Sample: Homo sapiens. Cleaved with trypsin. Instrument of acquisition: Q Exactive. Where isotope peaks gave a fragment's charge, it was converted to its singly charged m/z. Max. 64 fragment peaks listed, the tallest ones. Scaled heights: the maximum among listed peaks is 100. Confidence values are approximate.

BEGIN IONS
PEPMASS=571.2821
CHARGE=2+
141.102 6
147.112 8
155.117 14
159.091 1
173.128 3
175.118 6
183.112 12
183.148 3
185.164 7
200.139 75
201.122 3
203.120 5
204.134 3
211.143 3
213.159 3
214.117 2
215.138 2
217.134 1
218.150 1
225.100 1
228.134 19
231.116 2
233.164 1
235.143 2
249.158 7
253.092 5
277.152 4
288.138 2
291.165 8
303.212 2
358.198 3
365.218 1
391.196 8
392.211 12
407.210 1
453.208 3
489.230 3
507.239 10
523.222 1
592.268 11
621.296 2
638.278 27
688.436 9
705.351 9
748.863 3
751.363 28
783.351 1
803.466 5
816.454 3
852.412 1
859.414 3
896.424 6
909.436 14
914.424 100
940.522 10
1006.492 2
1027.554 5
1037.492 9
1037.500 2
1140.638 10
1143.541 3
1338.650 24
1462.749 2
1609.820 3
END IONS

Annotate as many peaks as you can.
147.11	y1 +K
204.13	y2 +G
291.17	y3 +S
392.21	y4 +T
507.24	y5 +D
638.28	y6 +M
751.36	y7 +L
914.42	y8 +Y
228.13	b2 +NI
391.20	b3 +Y
489.23	y5-H2O
200.14	a2
249.16	internal-IY-CO
277.15	internal-IY
523.22	internal-YLMD

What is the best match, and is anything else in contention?
NIYLMDTSGK (very strong, 99%)

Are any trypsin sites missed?
Missed sites: 0.

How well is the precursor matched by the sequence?
m/z calculated: 571.2815. Resulting error: +1.0 ppm.